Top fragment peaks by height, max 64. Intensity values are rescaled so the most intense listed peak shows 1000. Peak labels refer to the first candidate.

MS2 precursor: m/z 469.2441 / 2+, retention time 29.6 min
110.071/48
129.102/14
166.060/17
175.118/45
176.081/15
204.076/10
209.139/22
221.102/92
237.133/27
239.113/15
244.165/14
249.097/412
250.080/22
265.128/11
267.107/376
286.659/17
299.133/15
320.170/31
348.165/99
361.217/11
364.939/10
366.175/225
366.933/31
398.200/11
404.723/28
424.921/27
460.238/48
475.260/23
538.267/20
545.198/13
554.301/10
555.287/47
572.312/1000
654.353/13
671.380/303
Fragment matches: 175.118: y1 +R, 361.217: y3 +SV, 475.260: y4 +N, 572.312: y5 +P, 286.659: y5++, 671.380: y6 +V, 404.723: y7++ +H, 267.107: b2 +EH, 366.175: b3 +V, 554.301: y5-H2O, 555.287: y5-NH3, 654.353: y6-NH3, 249.097: b2-H2O, 348.165: b3-H2O, 239.113: a2, 460.238: prec-H2O++, 209.139: int. HV-CO, 237.133: int. HV, 299.133: int. PNS, 398.200: int. VPNS, 110.071: imm. H
Call: EHVPNSVR (confidence 0.99)
Monoisotopic mass: 936.4777 Da
Mass error: -4.3 ppm
Intensity explained: 90%
Backbone bonds with an ion: 6 of 7
Neutral mass: 936.474 Da

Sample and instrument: Sample from Homo sapiens. The method of fragmentation was HCD.